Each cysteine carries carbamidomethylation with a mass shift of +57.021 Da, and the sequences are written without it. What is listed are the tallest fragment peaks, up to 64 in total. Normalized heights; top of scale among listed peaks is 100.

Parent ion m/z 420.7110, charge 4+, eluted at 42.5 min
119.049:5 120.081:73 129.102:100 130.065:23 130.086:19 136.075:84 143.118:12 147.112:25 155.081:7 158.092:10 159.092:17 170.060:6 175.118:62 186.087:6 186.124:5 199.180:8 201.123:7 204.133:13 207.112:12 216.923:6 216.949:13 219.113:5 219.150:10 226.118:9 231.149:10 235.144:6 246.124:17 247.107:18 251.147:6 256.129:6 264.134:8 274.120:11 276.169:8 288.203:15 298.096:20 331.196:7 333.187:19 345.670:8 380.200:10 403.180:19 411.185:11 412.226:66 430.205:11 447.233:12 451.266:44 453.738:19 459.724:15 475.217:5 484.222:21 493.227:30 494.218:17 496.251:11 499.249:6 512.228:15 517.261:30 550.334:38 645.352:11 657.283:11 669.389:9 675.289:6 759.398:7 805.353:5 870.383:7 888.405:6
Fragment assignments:
147.11: y1
204.13: y2
517.26: y5
645.35: y6
759.40: y7
380.20: y7++
453.74: y8++
298.10: b2
411.19: b3
512.23: b4
675.29: b5
129.10: y1-H2O
130.09: y1-NH3
186.12: y2-H2O
403.18: y4-NH3
499.25: y5-H2O
494.22: b4-H2O
657.28: b5-H2O
120.08: immonium F
136.08: immonium Y
Potential peptides:
1. CHLTYVFNKPSEGK (99%)
Elemental formula: C75H114N20O22S
Calculated mass: 1678.8137 Da
Intensity explained: 44%
Bond coverage: 10 of 13
Precursor neutral mass: 1678.815 Da
Order taken from the database: C1-H2, P10-E12

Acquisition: The proteins had been digested by trypsin. The instrument was Q Exactive HF-X, and the fragmentation method was HCD.